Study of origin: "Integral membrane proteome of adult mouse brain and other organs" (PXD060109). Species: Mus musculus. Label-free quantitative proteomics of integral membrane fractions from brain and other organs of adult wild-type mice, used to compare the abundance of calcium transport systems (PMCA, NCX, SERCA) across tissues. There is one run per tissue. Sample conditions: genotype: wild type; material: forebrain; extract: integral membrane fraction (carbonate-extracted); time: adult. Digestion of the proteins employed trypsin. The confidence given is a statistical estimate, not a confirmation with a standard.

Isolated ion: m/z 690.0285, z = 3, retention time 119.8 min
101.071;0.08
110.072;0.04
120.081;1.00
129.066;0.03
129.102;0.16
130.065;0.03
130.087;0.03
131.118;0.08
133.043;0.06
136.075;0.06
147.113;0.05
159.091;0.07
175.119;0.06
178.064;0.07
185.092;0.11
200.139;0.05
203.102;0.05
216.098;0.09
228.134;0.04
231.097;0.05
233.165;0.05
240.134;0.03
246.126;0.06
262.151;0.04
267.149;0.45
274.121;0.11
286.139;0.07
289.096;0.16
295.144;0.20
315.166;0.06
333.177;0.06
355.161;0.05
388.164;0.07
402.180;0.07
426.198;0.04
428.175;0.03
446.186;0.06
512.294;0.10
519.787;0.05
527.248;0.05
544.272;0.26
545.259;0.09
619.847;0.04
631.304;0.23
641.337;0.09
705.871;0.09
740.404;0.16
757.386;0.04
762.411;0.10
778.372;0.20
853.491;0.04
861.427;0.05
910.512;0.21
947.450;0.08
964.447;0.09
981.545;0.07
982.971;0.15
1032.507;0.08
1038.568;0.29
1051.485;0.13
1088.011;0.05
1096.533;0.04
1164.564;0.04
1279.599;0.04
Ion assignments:
* 175.12 = y1
* 262.15 = y2
* 512.29 = y4
* 641.34 = y5
* 740.40 = y6
* 853.49 = y7
* 910.51 = y8
* 981.55 = y9
* 1038.57 = y10
* 519.79 = y10^2
* 619.85 = y12^2
* 705.87 = y14^2
* 762.41 = y15^2
* 203.10 = b2
* 446.19 = b4
* 545.26 = b5
* 185.09 = b2-H2O
* 428.18 = b4-H2O
* 527.25 = b5-H2O
* 286.14 = internal LGD
* 110.07 = H immonium
Top candidate: TTT[Formyl]NVLGDSLGAGIVEHLSR 20%; alternatively [Formyl]-TTTNVLGDSLGAGIVEHLSR 15%
The doubt is over which residue is modified.